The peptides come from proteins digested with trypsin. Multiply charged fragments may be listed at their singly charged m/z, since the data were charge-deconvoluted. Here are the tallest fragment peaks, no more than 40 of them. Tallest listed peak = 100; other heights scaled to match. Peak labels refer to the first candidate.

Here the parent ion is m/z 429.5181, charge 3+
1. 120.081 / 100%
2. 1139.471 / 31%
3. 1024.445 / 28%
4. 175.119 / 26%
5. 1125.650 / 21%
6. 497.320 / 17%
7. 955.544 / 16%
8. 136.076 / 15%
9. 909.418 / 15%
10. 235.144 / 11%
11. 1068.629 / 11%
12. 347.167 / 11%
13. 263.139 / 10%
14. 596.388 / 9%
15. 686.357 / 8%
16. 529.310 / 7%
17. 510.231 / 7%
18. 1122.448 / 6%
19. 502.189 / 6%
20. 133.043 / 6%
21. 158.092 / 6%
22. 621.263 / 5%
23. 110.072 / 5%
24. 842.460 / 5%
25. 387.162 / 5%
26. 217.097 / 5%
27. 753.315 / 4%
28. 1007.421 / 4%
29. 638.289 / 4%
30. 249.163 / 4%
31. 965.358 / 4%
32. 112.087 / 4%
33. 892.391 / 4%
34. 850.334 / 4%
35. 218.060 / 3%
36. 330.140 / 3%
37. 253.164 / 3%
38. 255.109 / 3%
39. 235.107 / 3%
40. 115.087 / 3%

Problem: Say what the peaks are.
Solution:
175.119: y1 +R
347.167: y3 +GD
510.231: y4 +Y
638.289: y5 +Q
753.315: y6 +D
909.418: y7 +R
1024.445: y8 +D
1139.471: y9 +D
158.092: y1-NH3
330.140: y3-NH3
621.263: y5-NH3
892.391: y7-NH3
1007.421: y8-NH3
1122.448: y9-NH3
235.107: a2
387.162: internal-DDR
502.189: internal-DDRD
112.087: immonium R-NH3
120.081: immonium F
136.076: immonium Y

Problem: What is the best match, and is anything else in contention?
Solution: FDDRDQYGDR
Confidence in the match: confident, 99%

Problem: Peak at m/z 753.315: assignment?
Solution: m/z 753.315 is identified as y6, representing the last 6 residues (DQYGDR), charge 1+.

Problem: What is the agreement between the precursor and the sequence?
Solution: Error +0.1 ppm vs. calculated m/z 429.5181.